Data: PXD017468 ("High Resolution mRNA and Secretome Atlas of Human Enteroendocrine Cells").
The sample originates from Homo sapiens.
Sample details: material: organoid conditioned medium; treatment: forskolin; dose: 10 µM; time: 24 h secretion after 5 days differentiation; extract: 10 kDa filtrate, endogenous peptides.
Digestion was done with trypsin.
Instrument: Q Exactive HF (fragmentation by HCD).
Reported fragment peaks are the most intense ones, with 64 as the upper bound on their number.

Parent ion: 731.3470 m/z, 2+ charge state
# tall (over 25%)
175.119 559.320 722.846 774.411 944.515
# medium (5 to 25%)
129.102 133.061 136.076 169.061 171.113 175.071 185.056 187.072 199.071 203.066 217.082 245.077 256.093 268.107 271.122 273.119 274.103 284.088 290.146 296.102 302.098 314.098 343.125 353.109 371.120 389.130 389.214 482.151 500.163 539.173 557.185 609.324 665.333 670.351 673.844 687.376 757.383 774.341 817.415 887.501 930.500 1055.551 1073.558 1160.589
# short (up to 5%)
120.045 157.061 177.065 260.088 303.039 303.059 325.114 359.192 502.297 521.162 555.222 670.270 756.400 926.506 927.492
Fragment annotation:
y7	774.411
y9	944.515
y1	175.119
y5	559.320
b4-H2O	371.120
int SE-H2O	199.071
b3-H2O	284.088
y8	887.501
y6	687.376
y2	290.146
y3	389.214
y10	1073.558
int SE	217.082
a3	274.103
y11	1160.589
b6-H2O	557.185
b2-H2O	169.061
int DS-CO	175.071
b2	187.072
b3	302.098
y6-NH3	670.351
b4	389.130
int DS	203.066
int DS-H2O	185.056
y2-NH3	273.119
int GL	171.113
b5-H2O	500.163
y10-H2O	1055.551
y7-NH3	757.383
y7-H2O	756.400
y9-NH3	927.492
y4	502.297
int GDS	260.088
y9-H2O	926.506
b7-H2O	670.270
First choice: EGDSEGLSQGLVDR
How sure: high, 99%
Not ruled out: none in contention
Elemental formula: C58H96N18O26 | Cleavages seen: 12 of 13 | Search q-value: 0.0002 | Species: Homo sapiens | Neutral mass: 1460.679 Da | Termini: one end was not made by the enzyme